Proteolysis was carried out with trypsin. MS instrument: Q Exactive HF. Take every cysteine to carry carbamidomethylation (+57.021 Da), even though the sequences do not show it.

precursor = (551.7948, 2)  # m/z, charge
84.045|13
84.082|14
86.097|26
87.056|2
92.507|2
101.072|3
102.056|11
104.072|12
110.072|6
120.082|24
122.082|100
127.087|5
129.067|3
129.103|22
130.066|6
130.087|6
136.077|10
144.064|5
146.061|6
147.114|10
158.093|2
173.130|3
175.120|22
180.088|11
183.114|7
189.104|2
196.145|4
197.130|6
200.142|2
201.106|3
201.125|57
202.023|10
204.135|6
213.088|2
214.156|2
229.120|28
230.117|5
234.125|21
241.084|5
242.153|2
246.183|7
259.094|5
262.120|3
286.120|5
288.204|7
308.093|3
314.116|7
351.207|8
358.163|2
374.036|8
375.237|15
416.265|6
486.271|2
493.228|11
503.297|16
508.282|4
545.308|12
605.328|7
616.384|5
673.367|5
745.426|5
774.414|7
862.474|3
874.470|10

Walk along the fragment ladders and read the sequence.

The precursor at m/z 551.7948, charge 2+, has a neutral mass of 1101.575 Da.

y series, C-terminal residue first, counted from water plus a proton (19.018):
y1 175.120: +156.102 = R
y2 288.204: +113.084 = L/I
y3 375.237: +87.033 = S
y4 503.297: +128.060 = Q
y5 616.384: +113.087 = L/I
y6 745.426: +129.042 = E
y7 874.470: +129.044 = E
Last y -> MH+ (whole peptide): 228.11 = a gap, perhaps D + L/I, or E + V, or M + P

b series | from N-terminus | start H+ (1.007):
b2 229.120: +228.113 = a gap, perhaps D + L/I, or E + V, or M + P
b3 358.163: +129.043 = E

Reading, N- to C-terminus: [gap 228.113]EELQSLR (unresolved stretches are given as masses). L = Leu or Ile.

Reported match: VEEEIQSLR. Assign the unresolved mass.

228.113: VE, 228.111 by calculation
Total: 1101.567 Da calculated, 1101.575 Da from the precursor.

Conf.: 99%
Annotation: 84.045 imm(E-H2O), 86.097 imm(L/I), 101.072 imm(Q), 102.056 imm(E), 158.093 y1-NH3, 175.120 y1, 201.125 a2, 229.120 b2, 288.204 y2, 358.163 b3, 375.237 y3, 486.271 y4-NH3, 503.297 y4, 616.384 y5, 745.426 y6, 874.470 y7